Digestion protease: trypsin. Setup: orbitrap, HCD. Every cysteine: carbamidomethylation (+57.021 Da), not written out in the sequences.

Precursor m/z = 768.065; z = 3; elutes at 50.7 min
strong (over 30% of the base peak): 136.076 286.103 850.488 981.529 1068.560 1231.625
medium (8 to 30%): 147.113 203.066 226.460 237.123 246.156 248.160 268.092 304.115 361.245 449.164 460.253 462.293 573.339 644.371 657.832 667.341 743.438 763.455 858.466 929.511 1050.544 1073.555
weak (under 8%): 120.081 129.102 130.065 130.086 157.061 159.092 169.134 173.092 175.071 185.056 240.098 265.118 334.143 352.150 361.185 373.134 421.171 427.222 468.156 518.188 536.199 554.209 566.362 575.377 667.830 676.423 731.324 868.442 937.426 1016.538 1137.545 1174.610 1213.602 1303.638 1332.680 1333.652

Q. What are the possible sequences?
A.
#1 TAPTEVSSLLETGSADVAIVDAR (prob. 99%)

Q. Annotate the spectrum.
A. 173.09 (b2), 246.16 (y2), 361.19 (y3), 427.22 (int PTEV), 460.25 (y4), 573.34 (y5), 644.37 (y6), 743.44 (y7), 858.47 (y8), 868.44 (b9-H2O), 929.51 (y9), 981.53 (b10-H2O), 1016.54 (y10), 1073.56 (y11), 1174.61 (y12), 1303.64 (y13)
Probable co-eluting peptide: DSTYSMSSTLTLTK, charge 2, m/z 767.87; its peaks: 147.11 (y1), 203.07 (b2), 248.16 (y2), 304.12 (b3), 361.25 (y3), 462.29 (y4), 554.21 (b5), 575.38 (y5), 676.42 (y6), 763.46 (y7), 850.49 (y8), 1068.56 (y10), 1231.63 (y11), 1332.68 (y12)